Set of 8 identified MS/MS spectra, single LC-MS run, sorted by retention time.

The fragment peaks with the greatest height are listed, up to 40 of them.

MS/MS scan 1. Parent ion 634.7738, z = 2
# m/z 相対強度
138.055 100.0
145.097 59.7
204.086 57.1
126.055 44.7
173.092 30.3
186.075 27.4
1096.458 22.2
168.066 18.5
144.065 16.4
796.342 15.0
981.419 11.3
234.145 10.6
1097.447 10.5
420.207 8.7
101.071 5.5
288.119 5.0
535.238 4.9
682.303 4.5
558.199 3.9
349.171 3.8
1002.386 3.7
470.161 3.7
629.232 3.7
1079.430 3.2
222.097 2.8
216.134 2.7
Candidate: TADGQNFDADSK
Confidence: very strong, 99%
Fragment annotation: Imm-Q at 101.071, a2 at 145.097, b2 at 173.092, y2-18 at 216.134, y2 at 234.145, b3 at 288.119, y3 at 349.171, y4 at 420.207, y5 at 535.238, y6 at 682.303, y7 at 796.342, y9 at 981.419, y10-17 at 1079.430, y10 at 1096.458

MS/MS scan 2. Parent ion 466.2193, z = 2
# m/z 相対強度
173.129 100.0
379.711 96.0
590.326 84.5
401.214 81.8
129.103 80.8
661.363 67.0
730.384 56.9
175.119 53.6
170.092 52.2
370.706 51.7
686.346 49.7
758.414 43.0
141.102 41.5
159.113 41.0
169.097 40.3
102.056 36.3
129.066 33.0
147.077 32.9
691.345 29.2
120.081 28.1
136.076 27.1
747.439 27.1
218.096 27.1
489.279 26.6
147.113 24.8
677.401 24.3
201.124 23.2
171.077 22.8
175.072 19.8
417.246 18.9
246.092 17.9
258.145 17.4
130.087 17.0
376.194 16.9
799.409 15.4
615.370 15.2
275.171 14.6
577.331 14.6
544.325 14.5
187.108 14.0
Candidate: NMGLDPER
Confidence: strong, 90%
Fragment annotation: Imm-E at 102.056, y1 at 175.119, a2 at 218.096, b2 at 246.092, y3 at 401.214, y6 at 686.346

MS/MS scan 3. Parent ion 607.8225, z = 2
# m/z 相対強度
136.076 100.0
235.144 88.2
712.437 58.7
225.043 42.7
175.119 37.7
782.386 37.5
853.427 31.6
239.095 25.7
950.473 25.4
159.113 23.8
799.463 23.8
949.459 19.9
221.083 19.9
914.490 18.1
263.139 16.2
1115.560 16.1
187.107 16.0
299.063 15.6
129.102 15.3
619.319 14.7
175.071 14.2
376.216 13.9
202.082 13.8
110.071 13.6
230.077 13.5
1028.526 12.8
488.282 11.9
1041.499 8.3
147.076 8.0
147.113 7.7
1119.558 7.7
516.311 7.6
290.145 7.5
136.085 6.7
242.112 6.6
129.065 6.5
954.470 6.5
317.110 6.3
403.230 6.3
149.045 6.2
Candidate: VSNDSPVLLDR
Confidence: very strong, 99%
Fragment annotation: a2 at 159.113, y1 at 175.119, b2 at 187.107, y2 at 290.145, int. SND at 317.110, y3 at 403.230, y4 at 516.311, y6 at 712.437, y7 at 799.463, y8 at 914.490, y9 at 1028.526, y10 at 1115.560

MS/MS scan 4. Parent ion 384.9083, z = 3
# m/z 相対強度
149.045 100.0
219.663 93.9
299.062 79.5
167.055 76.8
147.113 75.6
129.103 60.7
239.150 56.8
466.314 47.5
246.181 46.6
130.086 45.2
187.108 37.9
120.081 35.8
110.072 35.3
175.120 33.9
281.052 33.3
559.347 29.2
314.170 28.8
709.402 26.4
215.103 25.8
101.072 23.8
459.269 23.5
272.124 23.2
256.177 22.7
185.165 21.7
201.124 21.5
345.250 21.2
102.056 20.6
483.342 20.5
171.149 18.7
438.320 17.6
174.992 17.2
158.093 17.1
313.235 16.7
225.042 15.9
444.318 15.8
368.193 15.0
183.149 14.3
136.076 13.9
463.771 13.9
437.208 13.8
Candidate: VRPLQDVVVK
Confidence: very strong, 99%
Fragment annotation: Imm-Q at 101.072, b2-17^2 at 120.081, y1-18 at 129.103, y1-17 at 130.086, y1 at 147.113, b2-17 at 239.150, y2 at 246.181, b2 at 256.177, int. DVV at 314.170, y3 at 345.250, a4 at 438.320, y4 at 444.318, b4 at 466.314, y5 at 559.347, b6 at 709.402

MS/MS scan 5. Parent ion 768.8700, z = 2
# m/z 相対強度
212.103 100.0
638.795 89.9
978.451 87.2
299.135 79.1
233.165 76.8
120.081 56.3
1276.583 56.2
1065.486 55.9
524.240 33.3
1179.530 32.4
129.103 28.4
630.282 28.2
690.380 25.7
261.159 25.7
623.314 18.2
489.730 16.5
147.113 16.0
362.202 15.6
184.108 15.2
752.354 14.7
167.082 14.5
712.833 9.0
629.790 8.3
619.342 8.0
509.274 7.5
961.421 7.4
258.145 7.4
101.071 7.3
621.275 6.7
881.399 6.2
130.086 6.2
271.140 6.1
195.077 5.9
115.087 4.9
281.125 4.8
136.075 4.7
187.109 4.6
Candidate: IFPNSPEENFSQK
Confidence: very strong, 99%
Fragment annotation: Imm-Q at 101.071, Imm-F at 120.081, y1-18 at 129.103, y1-17 at 130.086, y1 at 147.113, int. PN-28 at 184.108, int. PN at 212.103, a2 at 233.165, y2-17 at 258.145, b2 at 261.159, int. PNS-18 at 281.125, int. PNS at 299.135, y3 at 362.202, y8^2 at 489.730, y4 at 509.274, y9-18^2 at 524.240, y5 at 623.314, y11-18^2 at 629.790, y11-17^2 at 630.282, y11^2 at 638.795, y6 at 752.354, y7 at 881.399, y8-17 at 961.421, y8 at 978.451, y9 at 1065.486, y10 at 1179.530, y11 at 1276.583

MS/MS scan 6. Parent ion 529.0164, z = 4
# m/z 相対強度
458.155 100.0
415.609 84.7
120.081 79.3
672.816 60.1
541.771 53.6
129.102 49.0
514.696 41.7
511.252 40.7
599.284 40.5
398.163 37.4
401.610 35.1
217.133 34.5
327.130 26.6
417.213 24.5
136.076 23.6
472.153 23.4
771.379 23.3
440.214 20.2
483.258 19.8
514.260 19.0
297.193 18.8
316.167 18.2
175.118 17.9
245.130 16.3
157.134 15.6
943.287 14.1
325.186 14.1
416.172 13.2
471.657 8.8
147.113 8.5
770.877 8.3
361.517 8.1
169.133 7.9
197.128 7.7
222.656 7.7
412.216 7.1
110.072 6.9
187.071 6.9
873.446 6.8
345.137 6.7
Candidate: GVPFATPVFDGAHEDEIRR
Confidence: strong, 90%
Fragment annotation: Imm-H at 110.072, Imm-F at 120.081, a2 at 129.102, y1 at 175.118, y3^2 at 222.656, int. PFA at 316.167, y9^3 at 361.517, int. PFAT at 417.213, y13^3 at 514.260, y9^2 at 541.771, y10^2 at 599.284, y11^2 at 672.816, y13^2 at 770.877

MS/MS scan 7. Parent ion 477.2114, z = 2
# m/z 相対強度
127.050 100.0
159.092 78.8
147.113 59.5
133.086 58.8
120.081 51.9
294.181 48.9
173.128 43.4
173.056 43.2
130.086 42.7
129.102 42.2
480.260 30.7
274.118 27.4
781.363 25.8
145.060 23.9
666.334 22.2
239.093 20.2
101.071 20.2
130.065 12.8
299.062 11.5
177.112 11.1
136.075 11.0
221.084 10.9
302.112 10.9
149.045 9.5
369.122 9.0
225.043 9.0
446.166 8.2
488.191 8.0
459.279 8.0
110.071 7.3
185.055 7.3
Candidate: GDDWWFK
Confidence: very strong, 99%
Fragment annotation: Imm-F at 120.081, y1-18 at 129.102, y1-17 at 130.086, a2 at 145.060, y1 at 147.113, Imm-W at 159.092, b2 at 173.056, int. DW-28 at 274.118, y2 at 294.181, int. DW at 302.112, y3 at 480.260, int. DWW at 488.191, y4 at 666.334, y5 at 781.363

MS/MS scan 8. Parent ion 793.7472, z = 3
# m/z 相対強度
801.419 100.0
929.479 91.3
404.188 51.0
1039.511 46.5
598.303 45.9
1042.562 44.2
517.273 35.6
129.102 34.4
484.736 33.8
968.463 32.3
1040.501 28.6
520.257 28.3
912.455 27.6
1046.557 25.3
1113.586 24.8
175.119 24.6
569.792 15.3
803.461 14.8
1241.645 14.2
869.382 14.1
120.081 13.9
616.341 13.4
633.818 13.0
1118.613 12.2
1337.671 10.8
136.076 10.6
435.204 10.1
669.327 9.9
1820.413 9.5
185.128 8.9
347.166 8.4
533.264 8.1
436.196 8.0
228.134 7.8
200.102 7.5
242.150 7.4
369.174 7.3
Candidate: KDVNPDEAVAVGAAIQGQVLGGDR
Confidence: very strong, 99%
Fragment annotation: y1 at 175.119, int. AI at 185.128, int. GAA at 200.102, int. QV at 228.134, int. IQ at 242.150, y3 at 347.166, y4 at 404.188, b8^2 at 435.204, b9^2 at 484.736, y5 at 517.273, b10^2 at 520.257, b11^2 at 569.792, b12^2 at 598.303, y6 at 616.341, b13^2 at 633.818, b6 at 669.327, y8 at 801.419, y9-17 at 912.455, y9 at 929.479, b9 at 968.463, b10 at 1039.511, y10 at 1042.562, y11 at 1113.586, y13 at 1241.645, b14 at 1337.671

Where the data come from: Cleaved with trypsin. The measurements used Q Exactive HF as the mass spectrometer and HCD for fragmentation.